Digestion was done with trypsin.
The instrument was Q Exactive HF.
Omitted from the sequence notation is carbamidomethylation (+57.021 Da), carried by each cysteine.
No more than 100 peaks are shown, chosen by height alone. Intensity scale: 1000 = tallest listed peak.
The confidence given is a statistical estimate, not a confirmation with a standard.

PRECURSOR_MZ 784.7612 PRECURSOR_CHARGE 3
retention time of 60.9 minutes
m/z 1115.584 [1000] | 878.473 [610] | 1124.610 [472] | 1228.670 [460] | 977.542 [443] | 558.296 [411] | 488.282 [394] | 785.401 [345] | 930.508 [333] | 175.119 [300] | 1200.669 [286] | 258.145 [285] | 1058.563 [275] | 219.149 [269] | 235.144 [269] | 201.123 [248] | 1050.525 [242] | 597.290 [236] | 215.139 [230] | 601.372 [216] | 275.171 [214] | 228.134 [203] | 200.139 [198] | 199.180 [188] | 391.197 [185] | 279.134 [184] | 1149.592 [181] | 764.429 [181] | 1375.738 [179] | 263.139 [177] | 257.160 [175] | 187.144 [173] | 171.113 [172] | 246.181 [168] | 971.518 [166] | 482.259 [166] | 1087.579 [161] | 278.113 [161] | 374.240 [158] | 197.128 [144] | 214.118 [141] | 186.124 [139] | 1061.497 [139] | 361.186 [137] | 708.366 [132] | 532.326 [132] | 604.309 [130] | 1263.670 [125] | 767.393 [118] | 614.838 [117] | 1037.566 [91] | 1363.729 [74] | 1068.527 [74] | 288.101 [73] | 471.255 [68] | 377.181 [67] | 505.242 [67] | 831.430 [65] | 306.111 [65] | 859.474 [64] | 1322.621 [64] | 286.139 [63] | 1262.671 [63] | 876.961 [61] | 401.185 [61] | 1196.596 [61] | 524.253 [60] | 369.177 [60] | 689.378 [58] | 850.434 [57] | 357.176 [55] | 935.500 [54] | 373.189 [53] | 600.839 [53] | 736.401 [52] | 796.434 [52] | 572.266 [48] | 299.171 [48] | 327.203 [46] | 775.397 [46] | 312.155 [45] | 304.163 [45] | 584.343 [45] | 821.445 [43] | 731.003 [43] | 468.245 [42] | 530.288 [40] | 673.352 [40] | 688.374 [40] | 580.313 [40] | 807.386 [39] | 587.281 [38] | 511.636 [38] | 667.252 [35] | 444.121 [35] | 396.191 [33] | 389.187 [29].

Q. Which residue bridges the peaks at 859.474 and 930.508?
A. Observed 71.034, residue mass 71.037, matched to alanine (A).

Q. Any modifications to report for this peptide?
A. The answer is no.

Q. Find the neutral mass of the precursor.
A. That works out to 2351.262 Da: (m/z − 1.00728) × 3.

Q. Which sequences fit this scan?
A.
- VYLRPETAQGIFVNYLNVQK: 99%

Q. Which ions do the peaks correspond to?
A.
171.11: GI internal
186.12: VN-CO internal
200.14: LN-CO internal
214.12: VN internal
228.13: LN internal
235.14: a_2
257.16: y_2-H2O
258.15: y_2-NH3
263.14: b_2
275.17: y_2
278.11: NY internal
299.17: QGI internal
327.20: LNV internal
361.19: FVN internal
374.24: y_3
377.18: VNY internal
391.20: NYL internal
471.26: y_4-NH3
488.28: y_4
505.24: NYLN internal
524.25: FVNY internal
532.33: b_4
558.30: b_10^2
584.34: y_5-NH3
601.37: y_5
614.84: b_11^2
688.37: b_12^2
764.43: y_6
859.47: b_7
878.47: y_7
930.51: b_8
977.54: y_8
1058.56: b_9
1115.58: b_10
1124.61: y_9
1200.67: a_11
1228.67: b_11
1375.74: b_12